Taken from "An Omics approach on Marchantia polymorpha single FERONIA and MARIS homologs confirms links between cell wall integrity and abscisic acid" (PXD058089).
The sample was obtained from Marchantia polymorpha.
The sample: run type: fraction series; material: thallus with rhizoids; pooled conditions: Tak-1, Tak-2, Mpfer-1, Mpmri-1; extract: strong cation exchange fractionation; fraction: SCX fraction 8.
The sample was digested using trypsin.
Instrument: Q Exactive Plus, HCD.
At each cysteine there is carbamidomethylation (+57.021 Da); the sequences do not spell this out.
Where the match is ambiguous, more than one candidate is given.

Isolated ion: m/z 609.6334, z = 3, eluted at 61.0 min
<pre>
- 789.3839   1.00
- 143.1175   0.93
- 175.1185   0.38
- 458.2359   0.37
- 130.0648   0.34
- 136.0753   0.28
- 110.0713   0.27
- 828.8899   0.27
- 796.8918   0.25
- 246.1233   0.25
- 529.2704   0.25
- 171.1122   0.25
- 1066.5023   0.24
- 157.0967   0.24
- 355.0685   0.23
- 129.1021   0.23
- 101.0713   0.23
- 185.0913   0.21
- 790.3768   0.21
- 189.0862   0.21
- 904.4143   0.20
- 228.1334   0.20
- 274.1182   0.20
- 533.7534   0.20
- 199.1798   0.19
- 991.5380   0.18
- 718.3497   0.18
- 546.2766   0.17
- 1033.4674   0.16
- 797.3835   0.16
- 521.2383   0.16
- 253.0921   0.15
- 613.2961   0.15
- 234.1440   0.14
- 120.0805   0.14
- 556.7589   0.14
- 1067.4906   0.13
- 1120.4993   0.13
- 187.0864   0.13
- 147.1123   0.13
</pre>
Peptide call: GLGM[Oxidation]QVIAHDPYAPADR
Probability: 99%
Theoretical neutral mass: 1825.8781 Da
Error: +0.1 ppm
Backbone bonds with an ion: 10 of 16
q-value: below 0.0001
Protein match: D-3-phosphoglycerate dehydrogenase (AXG93_1333s1150, A0A176WQX5)
Protein positions: 249-265
Protein's organism: Marchantia polymorpha
Order not shown by the fragments: G1-L2, M4-V6, P11-Y12, P14-D16
Ion assignments: [(175.12, "y1"), (458.24, "y4"), (529.27, "y5"), (789.38, "y7"), (904.41, "y8"), (521.24, "y9²⁺"), (556.76, "y10²⁺"), (613.30, "y11²⁺"), (828.89, "y15²⁺"), (171.11, "b2"), (228.13, "b3"), (718.35, "y13-NH3²⁺"), (796.89, "y15-CH4SO²⁺"), (143.12, "a2"), (253.09, "HD internal"), (101.07, "immonium Q"), (110.07, "immonium H"), (136.08, "immonium Y")]